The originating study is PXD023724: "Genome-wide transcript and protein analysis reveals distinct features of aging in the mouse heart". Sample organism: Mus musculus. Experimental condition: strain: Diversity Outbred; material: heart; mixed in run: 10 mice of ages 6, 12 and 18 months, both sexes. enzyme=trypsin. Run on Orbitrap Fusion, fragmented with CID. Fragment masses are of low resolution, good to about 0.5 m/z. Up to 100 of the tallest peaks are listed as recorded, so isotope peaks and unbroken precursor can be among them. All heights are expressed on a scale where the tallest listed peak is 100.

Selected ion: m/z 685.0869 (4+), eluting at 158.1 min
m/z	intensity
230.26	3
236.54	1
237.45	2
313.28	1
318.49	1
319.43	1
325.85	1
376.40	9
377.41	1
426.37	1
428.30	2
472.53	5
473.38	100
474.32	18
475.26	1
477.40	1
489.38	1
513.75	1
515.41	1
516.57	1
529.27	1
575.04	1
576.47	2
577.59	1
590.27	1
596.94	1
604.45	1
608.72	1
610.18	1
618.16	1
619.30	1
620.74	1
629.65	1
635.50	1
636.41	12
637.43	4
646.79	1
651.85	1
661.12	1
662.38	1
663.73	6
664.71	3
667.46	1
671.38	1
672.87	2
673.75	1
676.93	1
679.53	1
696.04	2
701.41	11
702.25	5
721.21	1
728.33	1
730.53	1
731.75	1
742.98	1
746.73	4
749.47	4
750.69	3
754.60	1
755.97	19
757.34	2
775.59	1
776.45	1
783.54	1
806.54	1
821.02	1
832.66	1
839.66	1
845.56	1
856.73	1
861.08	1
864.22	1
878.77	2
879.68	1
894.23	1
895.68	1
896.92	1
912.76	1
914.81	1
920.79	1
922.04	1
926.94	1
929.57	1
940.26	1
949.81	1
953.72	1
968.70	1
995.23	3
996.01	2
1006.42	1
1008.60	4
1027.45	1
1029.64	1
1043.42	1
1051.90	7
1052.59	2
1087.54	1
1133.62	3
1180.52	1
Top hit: [TMT6plex]-LGDGLFLQC[Carbamidomethyl]C[Carbamidomethyl]EEVAELYPK[TMT6plex] with a calcium ion in place of two protons (+37.947 Da); the site is not settled, 40%
Precursor neutral mass: 2736.318 Da
Assigned peaks: 473.38 -> y2, 474.32 -> y2 isotope, 636.41 -> y3, 376.40 -> y1, 1051.90 -> b16++, 749.47 -> y4, 637.43 -> y3 isotope, 995.23 -> b15++, 377.41 -> y1 isotope